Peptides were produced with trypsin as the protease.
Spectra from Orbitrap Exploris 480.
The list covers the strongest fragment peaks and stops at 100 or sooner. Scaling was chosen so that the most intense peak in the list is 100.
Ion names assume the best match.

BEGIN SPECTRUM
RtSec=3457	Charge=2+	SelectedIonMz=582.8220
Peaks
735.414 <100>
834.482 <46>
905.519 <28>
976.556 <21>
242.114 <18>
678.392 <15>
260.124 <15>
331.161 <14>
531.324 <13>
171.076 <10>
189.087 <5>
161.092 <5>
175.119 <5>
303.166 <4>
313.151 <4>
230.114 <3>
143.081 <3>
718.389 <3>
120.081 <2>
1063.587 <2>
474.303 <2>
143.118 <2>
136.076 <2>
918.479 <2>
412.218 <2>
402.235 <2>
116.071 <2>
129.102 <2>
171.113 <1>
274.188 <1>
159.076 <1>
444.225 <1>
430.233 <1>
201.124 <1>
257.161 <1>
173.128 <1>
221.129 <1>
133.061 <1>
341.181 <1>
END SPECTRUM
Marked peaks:
* 175.119 = y1
* 274.188 = y2
* 474.303 = y4
* 531.324 = y5
* 678.392 = y6
* 735.414 = y7
* 834.482 = y8
* 905.519 = y9
* 976.556 = y10
* 1063.587 = y11
* 189.087 = b2
* 260.124 = b3
* 331.161 = b4
* 430.233 = b5
* 257.161 = y2-NH3
* 718.389 = y7-NH3
* 171.076 = b2-H2O
* 242.114 = b3-H2O
* 313.151 = b4-H2O
* 412.218 = b5-H2O
* 161.092 = a2
* 303.166 = a4
* 402.235 = a5
* 143.081 = internal-AA
* 143.118 = internal-AV-CO
* 159.076 = internal-SA
* 171.113 = internal-AV
* 173.128 = internal-SI-CO
* 201.124 = internal-SI
* 230.114 = internal-SAA
* 120.081 = imm. F
Candidates, best first:
* TSAAVGFGSIVR: 99%
PTMs: none
Mass error: -0.4 ppm
Share of listed intensity explained: 97%
Bond coverage: 10 of 11
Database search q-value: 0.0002
Observed mass: 1163.629 Da